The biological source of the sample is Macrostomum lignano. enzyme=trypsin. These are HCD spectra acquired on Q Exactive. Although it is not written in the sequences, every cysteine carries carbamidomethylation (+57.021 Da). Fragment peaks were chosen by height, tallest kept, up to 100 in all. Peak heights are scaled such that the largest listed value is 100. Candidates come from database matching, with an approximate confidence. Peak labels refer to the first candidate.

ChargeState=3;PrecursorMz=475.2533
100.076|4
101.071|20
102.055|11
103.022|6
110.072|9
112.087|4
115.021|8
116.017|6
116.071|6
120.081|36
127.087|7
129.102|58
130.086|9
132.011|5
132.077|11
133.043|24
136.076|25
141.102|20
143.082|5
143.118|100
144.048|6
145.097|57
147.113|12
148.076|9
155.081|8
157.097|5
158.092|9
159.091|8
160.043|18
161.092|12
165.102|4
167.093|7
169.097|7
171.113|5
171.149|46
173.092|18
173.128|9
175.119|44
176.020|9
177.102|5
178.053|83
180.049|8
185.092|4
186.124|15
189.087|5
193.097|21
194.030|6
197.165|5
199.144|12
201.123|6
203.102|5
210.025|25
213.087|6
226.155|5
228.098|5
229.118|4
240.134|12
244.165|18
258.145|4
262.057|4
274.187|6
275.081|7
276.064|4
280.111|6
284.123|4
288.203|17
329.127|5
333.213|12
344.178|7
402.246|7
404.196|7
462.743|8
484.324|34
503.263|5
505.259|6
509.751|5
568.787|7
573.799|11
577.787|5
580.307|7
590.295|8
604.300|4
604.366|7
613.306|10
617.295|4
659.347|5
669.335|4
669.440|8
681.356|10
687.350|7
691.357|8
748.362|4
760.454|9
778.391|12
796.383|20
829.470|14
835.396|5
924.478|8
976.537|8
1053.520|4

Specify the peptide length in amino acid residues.
Residues: 12.

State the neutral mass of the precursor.
Evaluating 3 × (m/z − 1.00728) gives 1422.738 Da.

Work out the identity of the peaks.
175.119: y1, 288.203: y2, 580.307: y4, 681.356: y5, 796.383: y6, 924.478: y7, 462.743: y7 2+, 1053.520: y8, 577.787: y9 2+, 613.306: y10 2+, 199.144: b2, 158.092: y1-NH3, 604.300: y10-H2O 2+, 171.149: a2, 102.055: Imm-E, 112.087: Imm-R-NH3, 136.076: Imm-Y

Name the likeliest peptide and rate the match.
VVATEKDTYELR
Posterior probability: 0.99

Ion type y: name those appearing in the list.
y1, y2, y4, y5, y6, y7, y8, y9 and y10.